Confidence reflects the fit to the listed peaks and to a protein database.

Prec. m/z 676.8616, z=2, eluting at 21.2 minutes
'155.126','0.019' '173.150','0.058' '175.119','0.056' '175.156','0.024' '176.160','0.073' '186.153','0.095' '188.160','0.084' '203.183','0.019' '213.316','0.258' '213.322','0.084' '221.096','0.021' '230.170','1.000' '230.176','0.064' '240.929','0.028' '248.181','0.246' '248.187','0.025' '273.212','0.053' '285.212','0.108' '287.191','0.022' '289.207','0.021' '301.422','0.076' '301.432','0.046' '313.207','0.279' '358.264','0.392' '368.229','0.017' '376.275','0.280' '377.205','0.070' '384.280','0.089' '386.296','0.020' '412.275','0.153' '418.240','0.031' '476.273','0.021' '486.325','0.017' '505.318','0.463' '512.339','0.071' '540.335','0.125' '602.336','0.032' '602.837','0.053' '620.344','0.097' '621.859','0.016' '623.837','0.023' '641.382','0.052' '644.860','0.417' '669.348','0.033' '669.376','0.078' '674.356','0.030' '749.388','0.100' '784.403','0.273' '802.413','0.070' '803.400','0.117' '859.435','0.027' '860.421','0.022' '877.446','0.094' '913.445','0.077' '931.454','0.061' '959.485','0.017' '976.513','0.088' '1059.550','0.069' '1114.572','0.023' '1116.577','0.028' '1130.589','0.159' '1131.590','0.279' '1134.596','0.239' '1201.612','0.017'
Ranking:
1) (tmt)-M(ox)VQEDEK(tmt) | 99%
Modifications: a TMT 6/10/11-plex tag on the N-terminus, oxidation on M1 and a TMT 6/10/11-plex tag on K7; Molecular formula: C51[13C]8H99N11[15N]2O20S; Intensity explained: 54%; Source protein: Rho guanine nucleotide exchange factor 9 (Arhgef9, Q3UTH8); Protein positions: 426-432; Organism: Mus musculus; Residues whose order the peaks leave open: none
Annotation:
mz,ion
230.170,tag ion
505.318,y2
644.860,precursor-CH4SO(2+)
358.264,y1-H2O
376.275,y1
784.403,b5-CH4SO
412.275,b2-CH4SO
540.335,b3-CH4SO
749.388,y4
620.344,y3
877.446,y5
976.513,y6
669.376,b4-CH4SO
913.445,b6-CH4SO
377.205,b1
602.336,y3-H2O
859.435,y5-H2O
860.421,y5-NH3
476.273,b2
959.485,y6-NH3

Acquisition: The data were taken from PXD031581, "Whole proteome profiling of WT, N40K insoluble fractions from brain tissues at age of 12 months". This sample is of Mus musculus origin. Sample conditions: run type: fraction series; material: hippocampus; time: 12 months of age; extract: RIPA-insoluble fraction (8 M urea, 2% SDS); tmt mix: wild type and N40K transgenic; fraction: 29. The protease used was trypsin. Which instrument and fragmentation? Q Exactive HF and HCD.